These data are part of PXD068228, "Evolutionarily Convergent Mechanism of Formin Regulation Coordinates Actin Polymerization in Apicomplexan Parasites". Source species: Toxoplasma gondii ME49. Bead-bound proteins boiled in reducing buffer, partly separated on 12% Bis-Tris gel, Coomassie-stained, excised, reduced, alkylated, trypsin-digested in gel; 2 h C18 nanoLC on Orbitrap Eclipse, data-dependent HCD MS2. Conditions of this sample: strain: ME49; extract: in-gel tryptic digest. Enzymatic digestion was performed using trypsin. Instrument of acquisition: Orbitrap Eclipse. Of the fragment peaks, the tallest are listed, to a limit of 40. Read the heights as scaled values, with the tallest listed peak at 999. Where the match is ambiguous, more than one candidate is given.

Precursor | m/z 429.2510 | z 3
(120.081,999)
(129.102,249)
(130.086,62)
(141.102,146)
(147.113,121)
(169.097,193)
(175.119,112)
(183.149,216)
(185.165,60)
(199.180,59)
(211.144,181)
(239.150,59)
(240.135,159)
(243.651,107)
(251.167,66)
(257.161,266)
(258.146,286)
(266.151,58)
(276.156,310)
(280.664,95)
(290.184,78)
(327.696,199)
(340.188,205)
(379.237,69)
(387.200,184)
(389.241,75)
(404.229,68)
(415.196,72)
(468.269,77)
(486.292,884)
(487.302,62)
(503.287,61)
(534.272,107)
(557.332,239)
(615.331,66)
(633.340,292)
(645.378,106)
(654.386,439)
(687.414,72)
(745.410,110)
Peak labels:
129.102	y1-H2O+
130.086	y1-NH3+
147.113	y1+
199.180	a2+
258.146	y2-H2O+
276.156	y2+
503.287	y4+
687.414	y6+
Best match: IIDKEALINEK (probable)
Molecular formula: C57H100N14O19 | Error: +1.7 ppm | Share of listed intensity explained: 17% | Bonds covered: 4 of 10 | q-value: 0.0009 | Source protein: DUF1279 domain-containing protein (TGME49_277690, S8G1G2) | Species: Toxoplasma gondii | Neutral mass: 1284.731 Da